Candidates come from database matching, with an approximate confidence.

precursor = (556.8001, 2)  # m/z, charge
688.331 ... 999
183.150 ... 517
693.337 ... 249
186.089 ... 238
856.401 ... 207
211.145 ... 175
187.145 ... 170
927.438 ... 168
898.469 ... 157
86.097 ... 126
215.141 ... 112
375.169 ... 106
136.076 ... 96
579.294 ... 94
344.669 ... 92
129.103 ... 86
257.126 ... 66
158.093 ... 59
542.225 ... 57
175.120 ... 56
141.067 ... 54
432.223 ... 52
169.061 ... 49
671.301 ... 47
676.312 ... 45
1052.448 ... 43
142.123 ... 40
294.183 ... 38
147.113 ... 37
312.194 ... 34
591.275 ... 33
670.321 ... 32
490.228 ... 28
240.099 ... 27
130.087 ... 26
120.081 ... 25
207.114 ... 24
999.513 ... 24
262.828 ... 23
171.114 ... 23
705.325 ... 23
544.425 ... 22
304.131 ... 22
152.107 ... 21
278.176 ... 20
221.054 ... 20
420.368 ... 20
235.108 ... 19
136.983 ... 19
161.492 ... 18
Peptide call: ITPIPTNNDK (firm, 99%)
Chemical formula: C48H81N13O17; Theoretical neutral mass: 1111.5873 Da; Bonds covered: 7 of 9; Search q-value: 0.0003; Neutral mass: 1111.586 Da
Fragment assignments:
* 86.097 = imm L/I
* 129.103 = y1-H2O
* 130.087 = y1-NH3
* 147.113 = y1
* 183.150 = internal-PI-CO
* 187.145 = a2
* 211.145 = internal-PI
* 215.141 = b2
* 294.183 = b3-H2O
* 312.194 = b3
* 344.669 = y6++
* 490.228 = y4
* 542.225 = internal-PTNND
* 591.275 = y5
* 670.321 = y6-H2O
* 671.301 = y6-NH3
* 688.331 = y6
* 898.469 = y8
* 999.513 = y9
Apparently also in the isolation window: ANAYNFQER, 2+, precursor 556.76. Ions: y1 175.120, b2 186.089, b3 257.126, y3 432.223, y4 579.294, y5 693.337, y6 856.401, y7 927.438

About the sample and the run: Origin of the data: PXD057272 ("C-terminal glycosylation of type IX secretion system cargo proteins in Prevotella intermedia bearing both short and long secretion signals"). Material from Prevotella intermedia ATCC 25611 = DSM 20706 was analysed. Sample conditions: strain: ATCC 25611; medium: brain-heart infusion and tryptic soy broth with hemin, vitamin K and cysteine; time: 24 h growth. Proteins were digested with trypsin. These spectra were measured on Orbitrap Fusion Lumos.